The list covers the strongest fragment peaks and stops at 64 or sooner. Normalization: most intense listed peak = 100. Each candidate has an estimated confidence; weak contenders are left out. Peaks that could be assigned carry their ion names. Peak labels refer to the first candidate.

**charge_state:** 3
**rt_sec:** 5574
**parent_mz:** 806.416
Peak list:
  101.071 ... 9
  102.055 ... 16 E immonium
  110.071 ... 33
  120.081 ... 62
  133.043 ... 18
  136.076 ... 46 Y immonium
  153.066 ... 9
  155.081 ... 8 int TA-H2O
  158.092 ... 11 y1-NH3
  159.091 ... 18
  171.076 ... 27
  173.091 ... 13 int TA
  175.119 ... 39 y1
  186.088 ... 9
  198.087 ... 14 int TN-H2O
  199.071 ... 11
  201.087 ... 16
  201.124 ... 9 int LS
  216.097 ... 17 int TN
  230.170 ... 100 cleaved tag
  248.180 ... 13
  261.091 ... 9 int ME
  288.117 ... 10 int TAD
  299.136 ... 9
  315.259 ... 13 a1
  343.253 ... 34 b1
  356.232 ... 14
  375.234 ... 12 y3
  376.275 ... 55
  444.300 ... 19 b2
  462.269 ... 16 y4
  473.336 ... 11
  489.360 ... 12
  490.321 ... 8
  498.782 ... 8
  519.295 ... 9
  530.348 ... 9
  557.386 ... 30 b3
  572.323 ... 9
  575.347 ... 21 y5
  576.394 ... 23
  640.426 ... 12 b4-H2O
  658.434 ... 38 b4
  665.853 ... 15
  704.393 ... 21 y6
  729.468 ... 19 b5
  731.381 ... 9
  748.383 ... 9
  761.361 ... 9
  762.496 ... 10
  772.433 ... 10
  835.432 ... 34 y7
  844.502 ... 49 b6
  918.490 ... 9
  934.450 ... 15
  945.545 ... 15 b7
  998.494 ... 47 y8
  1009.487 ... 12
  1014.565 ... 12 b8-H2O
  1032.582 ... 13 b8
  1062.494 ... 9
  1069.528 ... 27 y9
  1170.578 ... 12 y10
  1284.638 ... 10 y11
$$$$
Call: (+229.16)-LTLTADTSTNTAYMELSSLR
Estimated probability: 0.99
PTMs: a TMT 6/10/11-plex tag on the N-terminus | Elemental formula: C100[13C]4H174N25[15N]O37S | Monoisotopic mass: 2416.2358 Da | Share of listed intensity explained: 60% | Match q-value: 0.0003 | Order not shown by the fragments: S18-L19

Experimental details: The sample was taken from Felis catus. Recorded for this sample: material: serum. Digest: trypsin. Measurements were performed with Q Exactive as the instrument.